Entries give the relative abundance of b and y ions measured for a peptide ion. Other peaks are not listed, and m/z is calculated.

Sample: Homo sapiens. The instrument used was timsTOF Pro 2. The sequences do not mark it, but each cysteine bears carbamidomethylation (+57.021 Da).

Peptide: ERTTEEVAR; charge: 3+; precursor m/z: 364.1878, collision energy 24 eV
[345.224] 100 [y3]
[246.156] 76 [y2]
[488.246] 67 [b4]
[603.310] 65 [y5]
[746.332] 54 [b6]
[286.151] 50 [b2]
[617.289] 50 [b5]
[474.267] 41 [y4]

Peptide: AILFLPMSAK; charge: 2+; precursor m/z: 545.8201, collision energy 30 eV
[533.275] 100 [y5]
[646.359] 53 [y6]
[793.428] 51 [y7]
[305.182] 44 [y3]
[906.512] 27 [y8]
[298.213] 18 [b3]
[445.281] 8 [b4]

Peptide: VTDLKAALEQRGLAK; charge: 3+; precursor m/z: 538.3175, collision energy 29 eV
[528.812] 100 [y10++]
[592.859] 100 [y11++]
[401.233] 76 [y7++]
[1056.616] 66 [y10]
[493.293] 62 [y9++]
[457.775] 59 [y8++]
[812.488] 58 [b8]
[316.150] 54 [b3]
[429.234] 53 [b4]
[698.401] 52 [b13++]
[406.747] 49 [b8++]
[649.401] 48 [y12++]
[672.415] 48 [y6]
[914.542] 45 [y8]
[706.915] 39 [y13++]
[628.366] 38 [b6]
[985.579] 37 [y9]
[801.458] 35 [y7]
[733.920] 31 [b14++]
[336.711] 22 [y6++]
[757.438] 22 [y14++]
[535.298] 19 [b10++]
[699.404] 12 [b7]
[1184.711] 10 [y11]

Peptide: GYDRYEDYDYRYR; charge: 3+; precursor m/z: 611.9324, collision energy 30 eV
[329.177] 100 [y4++]
[492.220] 39 [b4]
[450.180] 37 [b7++]
[386.690] 36 [y5++]
[468.222] 32 [y6++]
[336.119] 30 [b3]
[899.353] 30 [b7]
[525.736] 25 [y7++]
[494.283] 21 [y3]
[338.182] 15 [y2]
[1179.506] 13 [y8]
[748.807] 7 [b11++]
[655.283] 6 [b5]
[671.789] 6 [y9++]
[772.374] 6 [y5]
[1062.416] 6 [b8]
[1177.443] 6 [b9]

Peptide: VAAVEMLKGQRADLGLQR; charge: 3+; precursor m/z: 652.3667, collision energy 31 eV
[892.994] 100 [y16++]
[807.941] 86 [y14++]
[928.512] 63 [y17++]
[743.420] 61 [y13++]
[677.899] 58 [y12++]
[857.475] 58 [y15++]
[557.310] 44 [y10++]
[621.357] 40 [y11++]
[473.283] 24 [y4]
[586.367] 22 [y5]
[592.334] 20 [b11++]
[701.394] 20 [y6]
[685.366] 11 [b13++]
[928.532] 11 [y8]
[470.261] 10 [b5]
[772.431] 10 [y7]

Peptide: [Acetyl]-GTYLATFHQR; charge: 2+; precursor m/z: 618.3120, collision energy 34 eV
[872.474] 100 [y7]
[759.390] 85 [y6]
[440.236] 47 [y3]
[303.178] 23 [y2]
[688.353] 21 [y5]

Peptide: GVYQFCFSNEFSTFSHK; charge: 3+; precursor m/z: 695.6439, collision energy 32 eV
[964.917] 100 [y15++]
[548.757] 91 [y9++]
[819.356] 69 [y13++]
[619.320] 68 [y5]
[284.172] 52 [y2]
[518.272] 45 [y4]
[371.204] 40 [y3]
[592.273] 38 [y10++]
[665.807] 38 [y11++]
[1490.637] 38 [y12]
[853.420] 35 [y7]
[745.822] 29 [y12++]
[320.160] 26 [b3]
[982.463] 23 [y8]
[1096.506] 20 [y9]
[1183.538] 19 [y10]
[595.287] 12 [b5]
[706.352] 11 [y6]
[1637.705] 10 [y13]

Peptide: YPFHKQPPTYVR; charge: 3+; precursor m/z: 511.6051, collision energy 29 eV
[538.298] 100 [y4]
[261.123] 80 [b2]
[636.846] 77 [y10++]
[635.351] 74 [y5]
[366.706] 57 [y6++]
[430.735] 53 [y7++]
[563.312] 33 [y9++]
[732.404] 31 [y6]
[860.462] 28 [y7]
[408.192] 26 [b3]
[630.314] 26 [b10++]
[318.179] 24 [y5++]
[401.206] 23 [b6++]
[548.782] 23 [b9++]
[545.251] 12 [b4]
[685.372] 11 [y11++]
[988.557] 11 [y8]

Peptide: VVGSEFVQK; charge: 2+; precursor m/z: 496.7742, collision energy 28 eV
[794.404] 100 [y7]
[275.171] 69 [y2]
[521.308] 58 [y4]
[619.309] 47 [b6]
[893.473] 35 [y8]
[737.383] 31 [y6]